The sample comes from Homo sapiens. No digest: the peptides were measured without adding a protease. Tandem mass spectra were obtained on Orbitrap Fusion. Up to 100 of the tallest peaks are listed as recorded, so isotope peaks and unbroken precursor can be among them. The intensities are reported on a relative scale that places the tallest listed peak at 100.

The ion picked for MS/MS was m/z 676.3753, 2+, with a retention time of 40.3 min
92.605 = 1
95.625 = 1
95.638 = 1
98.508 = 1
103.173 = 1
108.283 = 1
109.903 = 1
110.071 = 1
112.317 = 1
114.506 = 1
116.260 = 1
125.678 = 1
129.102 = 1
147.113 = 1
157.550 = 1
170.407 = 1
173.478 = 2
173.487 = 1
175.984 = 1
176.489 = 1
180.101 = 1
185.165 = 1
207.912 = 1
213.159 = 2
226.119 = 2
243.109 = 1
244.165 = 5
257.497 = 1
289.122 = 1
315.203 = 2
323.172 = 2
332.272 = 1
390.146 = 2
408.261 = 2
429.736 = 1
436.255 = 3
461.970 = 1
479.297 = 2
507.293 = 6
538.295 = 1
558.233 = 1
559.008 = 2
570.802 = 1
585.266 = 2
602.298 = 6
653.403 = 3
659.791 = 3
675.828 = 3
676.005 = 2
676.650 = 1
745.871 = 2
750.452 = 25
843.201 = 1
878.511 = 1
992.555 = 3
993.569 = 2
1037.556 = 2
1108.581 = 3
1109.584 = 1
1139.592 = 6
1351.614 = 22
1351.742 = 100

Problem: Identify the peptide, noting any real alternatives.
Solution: VLM[+15.9949]NQPPQIAPK
Match confidence: 0.99

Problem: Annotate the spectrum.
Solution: 1351.742 precursor, 750.452 y7, 1139.592 y10, 507.293 internal PPQIA, 602.298 b5, 244.165 y2, 1108.581 b10, 992.555 y9, 436.255 internal PPQI, 653.403 y6, 323.172 internal QPP, 315.203 y3, 390.146 internal M[+15.9949]NQ, 213.159 b2, 585.266 b5-NH3, 1037.556 b9, 878.511 y8, 185.165 a2, 129.102 y1-H2O, 1109.584 b10 isotope, 147.113 y1

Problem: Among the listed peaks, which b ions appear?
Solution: b2, b5, b9 and b10.

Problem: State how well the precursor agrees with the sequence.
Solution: Calculated m/z 676.3738 implies an error of +2.3 ppm.